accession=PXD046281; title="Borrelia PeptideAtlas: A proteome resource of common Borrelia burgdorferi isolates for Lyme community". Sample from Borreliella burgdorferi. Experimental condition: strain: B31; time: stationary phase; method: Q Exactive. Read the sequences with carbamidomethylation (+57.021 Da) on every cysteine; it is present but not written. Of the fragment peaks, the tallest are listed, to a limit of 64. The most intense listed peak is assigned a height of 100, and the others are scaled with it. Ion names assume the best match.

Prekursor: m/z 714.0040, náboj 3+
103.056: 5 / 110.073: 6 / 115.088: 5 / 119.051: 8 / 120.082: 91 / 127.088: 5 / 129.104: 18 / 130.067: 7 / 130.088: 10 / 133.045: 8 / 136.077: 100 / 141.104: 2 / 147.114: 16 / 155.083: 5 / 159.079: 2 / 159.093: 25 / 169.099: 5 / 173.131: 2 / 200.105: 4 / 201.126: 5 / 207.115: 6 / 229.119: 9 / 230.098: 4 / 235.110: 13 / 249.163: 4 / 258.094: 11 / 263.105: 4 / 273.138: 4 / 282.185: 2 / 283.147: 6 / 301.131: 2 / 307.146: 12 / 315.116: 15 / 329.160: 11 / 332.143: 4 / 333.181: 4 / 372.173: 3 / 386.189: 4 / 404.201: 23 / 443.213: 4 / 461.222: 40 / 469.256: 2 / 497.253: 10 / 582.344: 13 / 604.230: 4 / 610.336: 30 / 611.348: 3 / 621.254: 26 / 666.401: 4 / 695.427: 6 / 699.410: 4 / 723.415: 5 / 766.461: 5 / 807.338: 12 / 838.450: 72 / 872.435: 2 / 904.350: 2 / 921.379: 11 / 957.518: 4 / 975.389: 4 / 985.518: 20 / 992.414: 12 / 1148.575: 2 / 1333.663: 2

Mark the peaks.
y1 +K at 147.11; y2 +C at 307.15; y3 +P at 404.20; y4 +G at 461.22; y5 +C at 621.25; y6 +W at 807.34; y7 +N at 921.38; y8 +A at 992.41; b3 +GDR at 329.16; b5 +PA at 497.25; b6 +I at 610.34; b7 +I at 723.42; b8 +D at 838.45; b9 +F at 985.52; b10 +Y at 1148.58; b12 +AN at 1333.66; y1-H2O at 129.10; y1-NH3 at 130.09; y3-H2O at 386.19; y4-H2O at 443.21; y5-NH3 at 604.23; y7-NH3 at 904.35; y8-NH3 at 975.39; a5 at 469.26; a6 at 582.34; a7 at 695.43; a9 at 957.52; internal GP-CO at 127.09; internal PA-CO at 141.10; internal GP at 155.08; internal PA at 169.10; internal ID-CO at 201.13; internal YA-CO at 207.12; internal ID at 229.12; internal PC-CO at 230.10; internal YA at 235.11; internal PC at 258.09; internal DF at 263.11; internal NW-CO at 273.14; internal PAI at 282.19; internal NW at 301.13; internal CGP at 315.12; internal ANW at 372.17; imm F at 120.08; imm C(cam) at 133.05; imm Y at 136.08; imm W at 159.09; b6 iso1 at 611.35

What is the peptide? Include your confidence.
{"GDRPAIIDFYANWCGPCK": 0.99}

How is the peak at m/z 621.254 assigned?
The ion observed at m/z 621.254 is y5. It represents the last 5 residues (CGPCK), charge 1+.

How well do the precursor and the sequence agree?
Computed m/z 713.9961, giving +11.0 ppm error.